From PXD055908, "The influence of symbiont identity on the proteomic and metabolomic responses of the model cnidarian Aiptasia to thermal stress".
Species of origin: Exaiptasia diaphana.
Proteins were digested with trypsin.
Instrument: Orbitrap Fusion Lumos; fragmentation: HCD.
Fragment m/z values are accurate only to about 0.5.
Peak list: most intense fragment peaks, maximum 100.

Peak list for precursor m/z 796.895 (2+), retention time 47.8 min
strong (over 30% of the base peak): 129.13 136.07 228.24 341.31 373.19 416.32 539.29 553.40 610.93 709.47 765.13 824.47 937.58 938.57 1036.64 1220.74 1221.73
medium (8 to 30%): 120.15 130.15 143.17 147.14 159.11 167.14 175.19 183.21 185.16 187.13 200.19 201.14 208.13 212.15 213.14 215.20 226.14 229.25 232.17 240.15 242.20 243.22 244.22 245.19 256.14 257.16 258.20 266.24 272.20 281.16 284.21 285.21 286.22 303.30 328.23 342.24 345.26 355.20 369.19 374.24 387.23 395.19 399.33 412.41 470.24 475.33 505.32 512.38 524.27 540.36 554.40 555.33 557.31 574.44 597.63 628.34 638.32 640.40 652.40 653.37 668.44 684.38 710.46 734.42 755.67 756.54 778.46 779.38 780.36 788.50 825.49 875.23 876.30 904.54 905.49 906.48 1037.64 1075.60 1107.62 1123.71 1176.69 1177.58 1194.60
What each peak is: {"175.19": "y1", "208.13": "b2-H2O", "215.20": "y2-NH3", "226.14": "b2", "232.17": "y2", "328.23": "y3-NH3", "345.26": "y3", "355.20": "b3-H2O", "373.19": "b3", "374.24": "b3 iso1", "399.33": "y4-NH3", "416.32": "y4", "470.24": "b4", "539.29": "b5-H2O", "540.36": "b5-H2O iso1", "553.40": "y5", "554.40": "y5 iso1", "557.31": "b5", "610.93": "y12²⁺", "628.34": "a6", "638.32": "b6-H2O", "652.40": "y6", "684.38": "y13²⁺", "709.47": "y7", "710.46": "y7 iso1", "824.47": "y8", "825.49": "y8 iso1", "937.58": "y9", "938.57": "y9 iso1", "1036.64": "y10", "1037.64": "y10 iso1", "1123.71": "y11", "1177.58": "b11", "1220.74": "y12", "1221.73": "y12 iso1"}
Best match: [Gln->pyro-Glu]-QNM[Oxidation]PSVIDGVHALGR
Confidence: 99%
PTMs: cyclisation to pyroglutamate on the N-terminus and oxidation on M3
Molecular formula: C67H109N21O22S
Intensity explained: 48%
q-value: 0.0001
Observed mass: 1591.775 Da
Order taken from the database: Q1-N2